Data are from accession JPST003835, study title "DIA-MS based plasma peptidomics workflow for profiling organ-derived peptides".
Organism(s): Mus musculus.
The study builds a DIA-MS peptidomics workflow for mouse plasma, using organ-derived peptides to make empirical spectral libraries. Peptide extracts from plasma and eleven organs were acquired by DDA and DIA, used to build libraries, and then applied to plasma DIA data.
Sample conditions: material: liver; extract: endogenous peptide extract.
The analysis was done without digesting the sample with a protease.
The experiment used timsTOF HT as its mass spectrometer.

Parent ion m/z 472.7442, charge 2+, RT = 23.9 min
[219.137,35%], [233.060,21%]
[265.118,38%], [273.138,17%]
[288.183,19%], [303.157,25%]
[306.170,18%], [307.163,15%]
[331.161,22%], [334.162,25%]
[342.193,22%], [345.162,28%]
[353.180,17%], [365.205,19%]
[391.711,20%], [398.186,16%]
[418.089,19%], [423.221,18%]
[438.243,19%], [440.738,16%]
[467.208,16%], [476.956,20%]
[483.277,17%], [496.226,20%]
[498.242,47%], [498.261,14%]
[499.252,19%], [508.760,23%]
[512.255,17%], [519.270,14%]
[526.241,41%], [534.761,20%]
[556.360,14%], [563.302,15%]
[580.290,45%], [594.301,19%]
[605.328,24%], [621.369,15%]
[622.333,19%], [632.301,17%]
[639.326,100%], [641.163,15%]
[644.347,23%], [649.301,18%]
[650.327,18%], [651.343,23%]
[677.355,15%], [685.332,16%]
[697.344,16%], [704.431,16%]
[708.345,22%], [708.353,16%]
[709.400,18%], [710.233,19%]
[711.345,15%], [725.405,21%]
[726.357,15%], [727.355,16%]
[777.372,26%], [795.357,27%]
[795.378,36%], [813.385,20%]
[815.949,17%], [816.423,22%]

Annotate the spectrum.
219.137 -> y2; 306.170 -> y3; 816.423 -> y7; 526.241 -> b5; 639.326 -> b6; 726.357 -> b7; 813.385 -> b8; 345.162 -> b4-H2O; 708.345 -> b7-H2O; 795.378 -> b8-H2O; 398.186 -> b8-H2O++; 685.332 -> int. PHYLSS

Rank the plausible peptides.
GAPHYLSSL
Reliability: 98%

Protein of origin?
Platelet-activating factor acetylhydrolase 2, cytoplasmic (Pafah2, Q8VDG7), residues 382 to 390.

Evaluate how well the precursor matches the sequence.
A theoretical m/z of 472.7454 puts the error at -2.6 ppm.

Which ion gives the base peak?
Peak m/z 639.326 -> b6: the first 6 residues (GAPHYL), charge 1+.

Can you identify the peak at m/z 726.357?
Peak m/z 726.357 -> b7: the first 7 residues (GAPHYLS), charge 1+.